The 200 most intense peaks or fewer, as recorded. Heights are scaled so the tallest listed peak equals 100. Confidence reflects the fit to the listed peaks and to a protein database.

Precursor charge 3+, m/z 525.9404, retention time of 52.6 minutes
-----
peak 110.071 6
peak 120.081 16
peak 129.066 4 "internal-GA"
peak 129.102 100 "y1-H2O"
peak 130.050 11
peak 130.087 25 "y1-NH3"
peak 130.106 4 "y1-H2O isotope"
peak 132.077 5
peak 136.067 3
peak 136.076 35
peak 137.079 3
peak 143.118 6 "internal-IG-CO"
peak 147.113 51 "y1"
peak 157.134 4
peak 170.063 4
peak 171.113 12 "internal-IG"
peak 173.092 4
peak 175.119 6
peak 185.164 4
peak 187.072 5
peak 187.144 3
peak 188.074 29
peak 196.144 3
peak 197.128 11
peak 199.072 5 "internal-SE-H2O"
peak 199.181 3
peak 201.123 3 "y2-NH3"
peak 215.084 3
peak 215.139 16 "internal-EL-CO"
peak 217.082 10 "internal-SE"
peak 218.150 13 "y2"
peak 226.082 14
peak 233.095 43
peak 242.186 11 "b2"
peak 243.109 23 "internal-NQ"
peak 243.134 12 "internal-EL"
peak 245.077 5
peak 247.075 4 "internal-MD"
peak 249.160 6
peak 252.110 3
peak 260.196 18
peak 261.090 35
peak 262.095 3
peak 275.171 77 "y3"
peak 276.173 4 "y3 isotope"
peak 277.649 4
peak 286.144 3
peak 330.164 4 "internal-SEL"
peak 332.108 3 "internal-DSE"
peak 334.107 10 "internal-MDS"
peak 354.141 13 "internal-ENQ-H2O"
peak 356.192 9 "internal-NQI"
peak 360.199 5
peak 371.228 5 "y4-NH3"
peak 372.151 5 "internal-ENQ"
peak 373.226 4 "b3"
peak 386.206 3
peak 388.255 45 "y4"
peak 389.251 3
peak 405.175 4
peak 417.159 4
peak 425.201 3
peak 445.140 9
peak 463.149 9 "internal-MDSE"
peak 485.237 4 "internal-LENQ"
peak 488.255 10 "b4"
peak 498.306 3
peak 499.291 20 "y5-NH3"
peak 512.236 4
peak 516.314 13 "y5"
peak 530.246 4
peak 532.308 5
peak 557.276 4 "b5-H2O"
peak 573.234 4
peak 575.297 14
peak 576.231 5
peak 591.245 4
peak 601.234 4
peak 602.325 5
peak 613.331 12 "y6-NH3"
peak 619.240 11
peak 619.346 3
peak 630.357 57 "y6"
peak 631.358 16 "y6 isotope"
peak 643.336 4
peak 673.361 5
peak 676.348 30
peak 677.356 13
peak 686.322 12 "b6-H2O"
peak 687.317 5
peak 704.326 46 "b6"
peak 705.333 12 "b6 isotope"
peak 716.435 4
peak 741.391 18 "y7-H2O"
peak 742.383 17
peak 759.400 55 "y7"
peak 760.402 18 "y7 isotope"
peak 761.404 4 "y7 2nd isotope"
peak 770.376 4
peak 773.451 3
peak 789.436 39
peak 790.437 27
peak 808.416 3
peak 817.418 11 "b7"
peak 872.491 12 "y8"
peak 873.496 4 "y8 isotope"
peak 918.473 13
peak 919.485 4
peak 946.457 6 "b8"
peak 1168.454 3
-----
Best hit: LKMDSELENQIGAK
Chance of being right: 0.99
PTMs: none; Molecular formula: C66H114N18O24S; Theoretical neutral mass: 1574.7974 Da; Cleavages seen: 11 of 13; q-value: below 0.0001; Protein match: Formate dehydrogenase, mitochondrial (fdh, Q5NE18); Protein positions: 226-239; Organism: Solanum lycopersicum; Order not shown by the fragments: L1-K2, S5-E6

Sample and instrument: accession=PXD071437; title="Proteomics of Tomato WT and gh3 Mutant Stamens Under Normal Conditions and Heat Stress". The sample was prepared from Solanum lycopersicum. Experimental condition: strain: Micro-Tom; material: stamens from 10 mm floral buds. Digestion of the proteins employed trypsin. MS/MS acquired on Q Exactive.